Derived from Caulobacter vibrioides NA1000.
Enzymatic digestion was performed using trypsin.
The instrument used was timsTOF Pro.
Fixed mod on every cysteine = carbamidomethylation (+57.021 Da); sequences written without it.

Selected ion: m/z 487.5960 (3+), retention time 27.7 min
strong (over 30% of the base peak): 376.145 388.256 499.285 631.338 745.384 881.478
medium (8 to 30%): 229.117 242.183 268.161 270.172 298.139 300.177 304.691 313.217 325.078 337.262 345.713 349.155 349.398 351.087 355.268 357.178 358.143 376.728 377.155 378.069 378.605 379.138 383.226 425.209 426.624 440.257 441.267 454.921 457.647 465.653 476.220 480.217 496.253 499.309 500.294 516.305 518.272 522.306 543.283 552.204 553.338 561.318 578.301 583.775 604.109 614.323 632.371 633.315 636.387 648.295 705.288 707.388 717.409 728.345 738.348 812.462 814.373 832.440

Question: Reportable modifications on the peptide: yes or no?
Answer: Yes, the peptide bears oxidation on M5.

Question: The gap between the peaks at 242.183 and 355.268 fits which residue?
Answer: Gap 113.085: leucine or isoleucine (L/I), residue mass 113.084.

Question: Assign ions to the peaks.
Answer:
388.256: y4
516.305: y5 +Q
631.338: y6 +D
745.384: y7 +N
496.253: y9++ +M(+15.99)V
242.183: b2 +LK
355.268: b3 +I
499.285: y5-NH3
614.323: y6-NH3
728.345: y7-NH3
337.262: b3-H2O
357.178: internal DQL

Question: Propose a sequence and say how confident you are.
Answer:
- LKIDM(+15.99)VNDQLAGK [near certain, 99%]

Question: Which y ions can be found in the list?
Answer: y4, y5, y6, y7 and y9.

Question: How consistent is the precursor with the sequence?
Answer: The calculated value is m/z 487.5974, and the resulting error is -2.9 ppm.